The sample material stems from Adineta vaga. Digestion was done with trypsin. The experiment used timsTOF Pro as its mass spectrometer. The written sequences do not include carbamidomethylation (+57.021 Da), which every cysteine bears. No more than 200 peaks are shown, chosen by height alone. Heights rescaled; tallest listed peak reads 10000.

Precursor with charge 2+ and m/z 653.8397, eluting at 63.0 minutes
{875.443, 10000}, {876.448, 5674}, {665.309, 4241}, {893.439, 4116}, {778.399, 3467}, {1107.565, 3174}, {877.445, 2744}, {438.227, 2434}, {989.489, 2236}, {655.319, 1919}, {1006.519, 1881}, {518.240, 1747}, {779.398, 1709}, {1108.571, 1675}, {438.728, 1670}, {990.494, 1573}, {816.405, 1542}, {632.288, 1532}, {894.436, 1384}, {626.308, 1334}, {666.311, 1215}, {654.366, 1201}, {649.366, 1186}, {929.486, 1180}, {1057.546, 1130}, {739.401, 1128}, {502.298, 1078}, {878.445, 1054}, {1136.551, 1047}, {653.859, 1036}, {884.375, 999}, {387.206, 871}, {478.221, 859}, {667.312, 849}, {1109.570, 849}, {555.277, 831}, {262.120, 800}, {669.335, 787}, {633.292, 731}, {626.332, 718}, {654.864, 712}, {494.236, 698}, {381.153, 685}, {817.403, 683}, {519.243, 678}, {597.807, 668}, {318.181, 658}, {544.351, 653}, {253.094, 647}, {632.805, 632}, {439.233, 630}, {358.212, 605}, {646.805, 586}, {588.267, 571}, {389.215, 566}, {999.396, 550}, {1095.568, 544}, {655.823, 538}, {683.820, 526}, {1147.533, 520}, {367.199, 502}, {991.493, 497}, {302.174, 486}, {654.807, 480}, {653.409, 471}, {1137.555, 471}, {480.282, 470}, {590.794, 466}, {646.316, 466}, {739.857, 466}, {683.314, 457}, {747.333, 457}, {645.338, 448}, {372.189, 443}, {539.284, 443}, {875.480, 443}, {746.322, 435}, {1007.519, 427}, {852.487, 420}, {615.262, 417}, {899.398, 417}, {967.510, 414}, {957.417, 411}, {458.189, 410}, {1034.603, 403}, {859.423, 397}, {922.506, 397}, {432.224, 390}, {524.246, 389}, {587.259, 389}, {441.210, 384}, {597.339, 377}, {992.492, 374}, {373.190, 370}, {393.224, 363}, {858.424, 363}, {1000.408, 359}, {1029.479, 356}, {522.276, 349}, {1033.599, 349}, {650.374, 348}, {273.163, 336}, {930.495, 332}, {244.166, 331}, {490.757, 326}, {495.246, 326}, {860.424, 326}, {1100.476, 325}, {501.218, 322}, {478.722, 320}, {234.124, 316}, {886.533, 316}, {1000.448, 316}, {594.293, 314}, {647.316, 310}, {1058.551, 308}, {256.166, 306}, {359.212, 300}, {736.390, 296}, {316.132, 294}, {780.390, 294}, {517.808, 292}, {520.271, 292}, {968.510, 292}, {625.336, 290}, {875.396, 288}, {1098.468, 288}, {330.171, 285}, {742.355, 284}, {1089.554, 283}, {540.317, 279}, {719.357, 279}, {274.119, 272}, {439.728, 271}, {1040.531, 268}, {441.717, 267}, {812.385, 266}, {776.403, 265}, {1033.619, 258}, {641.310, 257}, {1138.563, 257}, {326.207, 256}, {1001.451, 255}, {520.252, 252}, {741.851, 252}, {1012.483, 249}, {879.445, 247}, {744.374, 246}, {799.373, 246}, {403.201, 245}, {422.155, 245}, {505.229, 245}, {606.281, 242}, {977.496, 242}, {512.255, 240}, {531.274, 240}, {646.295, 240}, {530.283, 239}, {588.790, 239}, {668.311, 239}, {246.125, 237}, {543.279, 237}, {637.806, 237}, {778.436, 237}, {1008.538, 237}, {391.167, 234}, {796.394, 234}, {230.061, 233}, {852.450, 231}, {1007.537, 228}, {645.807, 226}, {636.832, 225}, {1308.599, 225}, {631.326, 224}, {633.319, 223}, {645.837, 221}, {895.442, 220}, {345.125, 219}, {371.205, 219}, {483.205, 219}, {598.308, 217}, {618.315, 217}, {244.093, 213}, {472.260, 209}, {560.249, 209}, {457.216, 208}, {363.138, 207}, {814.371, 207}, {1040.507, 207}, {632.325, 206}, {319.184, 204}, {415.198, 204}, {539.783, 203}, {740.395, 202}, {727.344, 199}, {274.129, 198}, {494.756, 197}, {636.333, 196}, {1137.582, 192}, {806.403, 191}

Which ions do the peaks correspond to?
mz,ion
244.166,y2
358.212,y3
518.240,y4
665.309,y5
778.399,y6
875.443,y7
438.227,y7++
989.489,y8
495.246,y8++
1136.551,y9
318.181,b3
432.224,b4
501.218,y4-NH3
858.424,y7-NH3
415.198,b4-NH3
512.255,b5-NH3
625.336,b6-NH3
632.288,internal PIFCN
319.184,b3 M+1
359.212,y3 M+1
438.728,y7++ M+1
439.233,y7++ M+2
519.243,y4 M+1
633.292,internal PIFCN M+1
666.311,y5 M+1
667.312,y5 M+2
668.311,y5 M+3
779.398,y6 M+1
859.423,y7-NH3 M+1
860.424,y7-NH3 M+2
876.448,y7 M+1
877.445,y7 M+2
878.445,y7 M+3
990.494,y8 M+1
991.493,y8 M+2
992.492,y8 M+3
1137.555,y9 M+1
1138.563,y9 M+2

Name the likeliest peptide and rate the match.
1. GIFNPIFCNPK (99%)

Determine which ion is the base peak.
m/z 875.443 is labelled y7, which refers to the last 7 residues (PIFCNPK), charge 1+.